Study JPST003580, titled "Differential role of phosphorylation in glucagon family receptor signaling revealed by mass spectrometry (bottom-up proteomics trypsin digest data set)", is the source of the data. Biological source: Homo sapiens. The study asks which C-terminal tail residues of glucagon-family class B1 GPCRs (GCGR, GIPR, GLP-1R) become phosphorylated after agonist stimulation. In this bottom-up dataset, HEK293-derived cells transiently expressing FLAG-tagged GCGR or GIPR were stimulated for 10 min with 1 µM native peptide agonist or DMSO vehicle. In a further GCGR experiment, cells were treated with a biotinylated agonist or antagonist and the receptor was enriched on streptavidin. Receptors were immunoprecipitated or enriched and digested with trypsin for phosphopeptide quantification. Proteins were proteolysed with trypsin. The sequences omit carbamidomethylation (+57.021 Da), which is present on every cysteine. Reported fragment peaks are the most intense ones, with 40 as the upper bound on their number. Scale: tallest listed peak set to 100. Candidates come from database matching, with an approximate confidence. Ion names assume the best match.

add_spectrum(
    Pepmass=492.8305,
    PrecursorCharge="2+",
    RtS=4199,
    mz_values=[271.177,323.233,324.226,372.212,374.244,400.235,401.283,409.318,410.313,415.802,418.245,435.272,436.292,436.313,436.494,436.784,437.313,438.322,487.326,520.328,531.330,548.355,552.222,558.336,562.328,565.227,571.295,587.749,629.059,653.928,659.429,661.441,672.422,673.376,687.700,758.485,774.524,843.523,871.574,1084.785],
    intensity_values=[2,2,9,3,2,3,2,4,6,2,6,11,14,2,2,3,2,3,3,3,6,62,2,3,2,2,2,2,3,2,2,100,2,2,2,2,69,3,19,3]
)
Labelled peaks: 271.177 -> y2-NH3, 324.226 -> b3, 374.244 -> int IIF, 409.318 -> a4, 418.245 -> y3-NH3, 435.272 -> y3, 436.292 -> y7^2, 437.313 -> b4, 487.326 -> int LIIF, 531.330 -> y4-NH3, 548.355 -> y4, 661.441 -> y5, 774.524 -> y6, 871.574 -> y7
Call: LPLIIFLR
Estimated probability: 0.99
PTMs: none | Calculated monoisotopic mass: 983.6532 Da | Error: -6.8 ppm | Share of listed intensity explained: 83% | Bonds covered: 5 of 7 | Source protein: Small ribosomal subunit protein eS4, X isoform (RPS4X, P62701) | Position in protein: 42-49 | Specificity: one end was not made by the enzyme